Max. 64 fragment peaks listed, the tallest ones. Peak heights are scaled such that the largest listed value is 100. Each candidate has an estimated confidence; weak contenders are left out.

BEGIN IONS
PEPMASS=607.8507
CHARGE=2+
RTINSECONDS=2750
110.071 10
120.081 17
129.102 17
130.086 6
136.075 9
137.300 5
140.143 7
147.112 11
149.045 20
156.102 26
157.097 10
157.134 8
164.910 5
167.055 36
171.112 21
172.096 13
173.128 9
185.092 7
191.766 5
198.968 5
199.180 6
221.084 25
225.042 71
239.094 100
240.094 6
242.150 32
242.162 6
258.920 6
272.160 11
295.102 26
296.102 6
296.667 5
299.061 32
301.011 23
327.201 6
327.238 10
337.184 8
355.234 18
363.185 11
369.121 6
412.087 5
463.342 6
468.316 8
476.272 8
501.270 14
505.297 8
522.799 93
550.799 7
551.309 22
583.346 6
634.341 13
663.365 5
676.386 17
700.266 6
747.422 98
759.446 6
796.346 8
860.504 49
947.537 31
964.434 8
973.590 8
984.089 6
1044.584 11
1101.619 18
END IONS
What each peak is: 147.112 (y1), 363.185 (y3), 476.272 (y4), 676.386 (y5), 747.422 (y6), 860.504 (y7), 947.537 (y8), 1044.584 (y9), 522.799 (y9++), 1101.619 (y10), 551.309 (y10++), 171.112 (b2), 129.102 (y1-H2O), 130.086 (y1-NH3), 337.184 (b4-H2O), 272.160 (int(SIA))
Peptide call: LGPSIAK[Lactyl]LTDK [90%]
Chemical formula: C54H95N13O18 | Monoisotopic mass: 1213.6918 Da | Precursor error: -4.1 ppm | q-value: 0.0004 | Protein match: ATP synthase subunit b (LOC113208796, A0A6J1SLY4) | Position in protein: 142-152 | Order not shown by the fragments: T9-D10

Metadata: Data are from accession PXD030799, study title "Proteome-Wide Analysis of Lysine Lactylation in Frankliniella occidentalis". Sample organism: Frankliniella sp. BIOUG14947-G11. Sample details: material: whole insect; extract: anti-lactyllysine immunoaffinity enrichment. Cleavage enzyme: trypsin. Spectra were recorded on Q Exactive HF using HCD fragmentation.